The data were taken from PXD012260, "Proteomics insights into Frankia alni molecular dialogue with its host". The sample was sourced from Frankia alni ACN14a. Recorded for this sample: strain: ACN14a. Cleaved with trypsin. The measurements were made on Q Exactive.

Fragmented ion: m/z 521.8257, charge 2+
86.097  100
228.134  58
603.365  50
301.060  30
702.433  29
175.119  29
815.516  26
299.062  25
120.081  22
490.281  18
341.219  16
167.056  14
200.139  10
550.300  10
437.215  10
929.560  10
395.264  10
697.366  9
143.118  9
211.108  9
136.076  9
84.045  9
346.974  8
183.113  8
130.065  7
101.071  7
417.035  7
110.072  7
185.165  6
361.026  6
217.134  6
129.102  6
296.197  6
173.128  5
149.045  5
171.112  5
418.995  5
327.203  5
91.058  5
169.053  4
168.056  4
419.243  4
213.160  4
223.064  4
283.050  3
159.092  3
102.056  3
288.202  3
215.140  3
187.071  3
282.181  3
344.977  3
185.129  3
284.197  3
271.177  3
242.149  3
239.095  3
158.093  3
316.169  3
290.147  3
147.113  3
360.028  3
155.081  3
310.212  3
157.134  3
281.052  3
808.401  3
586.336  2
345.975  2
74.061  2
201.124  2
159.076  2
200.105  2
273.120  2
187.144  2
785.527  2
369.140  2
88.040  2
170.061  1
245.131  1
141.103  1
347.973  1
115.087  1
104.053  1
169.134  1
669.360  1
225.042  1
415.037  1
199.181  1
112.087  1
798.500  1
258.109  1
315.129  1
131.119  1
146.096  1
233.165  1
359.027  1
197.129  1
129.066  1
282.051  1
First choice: INLVLAMLR
Assignment confidence: almost certain, 99%
Modifications: none; Monoisotopic mass: 1041.6369 Da; Error: -0.0 ppm; Share of listed intensity explained: 53%; Protein: Cobalamin biosynthesis protein cobN (cobN, Q0RNB0); Location: 718-726; Taxon: Frankia alni; Observed mass: 1041.637 Da; Order not shown by the fragments: none
Peak labels: 86.097 [Imm-L/I] | 104.053 [Imm-M] | 112.087 [Imm-R-NH3] | 157.134 [internal-LA-CO] | 158.093 [y1-NH3+] | 175.119 [y1+] | 185.129 [internal-LA] | 185.165 [internal-LV-CO] | 200.139 [a2+] | 211.108 [b2-NH3+] | 213.160 [internal-LV] | 228.134 [b2+] | 245.131 [internal-ML] | 271.177 [y2-NH3+] | 284.197 [internal-VLA] | 288.202 [y2+] | 316.169 [internal-LAM] | 327.203 [internal-NLV] | 341.219 [b3+] | 419.243 [y3+] | 490.281 [y4+] | 586.336 [y5-NH3+] | 603.365 [y5+] | 702.433 [y6+] | 815.516 [y7+] | 929.560 [y8+]